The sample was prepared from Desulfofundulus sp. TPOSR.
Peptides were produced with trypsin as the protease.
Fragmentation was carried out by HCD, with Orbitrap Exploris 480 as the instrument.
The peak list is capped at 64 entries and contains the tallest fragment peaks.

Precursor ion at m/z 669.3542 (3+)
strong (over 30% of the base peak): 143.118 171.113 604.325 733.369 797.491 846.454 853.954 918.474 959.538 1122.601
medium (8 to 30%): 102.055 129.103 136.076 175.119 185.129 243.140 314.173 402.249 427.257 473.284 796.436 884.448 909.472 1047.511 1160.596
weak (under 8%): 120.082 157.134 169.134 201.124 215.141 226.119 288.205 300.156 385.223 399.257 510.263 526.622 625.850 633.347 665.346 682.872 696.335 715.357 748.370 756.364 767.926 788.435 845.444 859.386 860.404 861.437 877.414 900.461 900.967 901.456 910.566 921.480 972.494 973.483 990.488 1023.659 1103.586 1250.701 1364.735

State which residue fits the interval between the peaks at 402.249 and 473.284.
It works out to 71.035, which fits alanine (A) (residue mass 71.037).

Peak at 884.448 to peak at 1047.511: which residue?
Delta = 163.063; match: tyrosine (Y) (residue mass 163.063).

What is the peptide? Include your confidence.
AVEDGGLNKYLLEMANIR
Probability correct: 99%

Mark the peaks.
y1 175.119
y2 288.205
y3 402.249
y4 473.284
y5 604.325
y6 733.369
y7 846.454
y8 959.538
y9 1122.601
y10 1250.701
y10²⁺ 625.850
y11 1364.735
y11²⁺ 682.872
y13²⁺ 767.926
y14²⁺ 796.436
y15²⁺ 853.954
y16²⁺ 918.474
b2 171.113
b3 300.156
b9 884.448
b10 1047.511
b11 1160.596
y3-NH3 385.223
y6-H2O 715.357
y15-NH3²⁺ 845.444
y16-H2O²⁺ 909.472
a2 143.118
imm E 102.055
imm Y 136.076
Likely co-fragmented peptide: ALEIIPVEVVVR, charge 2, m/z 668.91; its peaks: b2 185.129, b3 314.173, b4 427.257, y7 797.491, y9 1023.659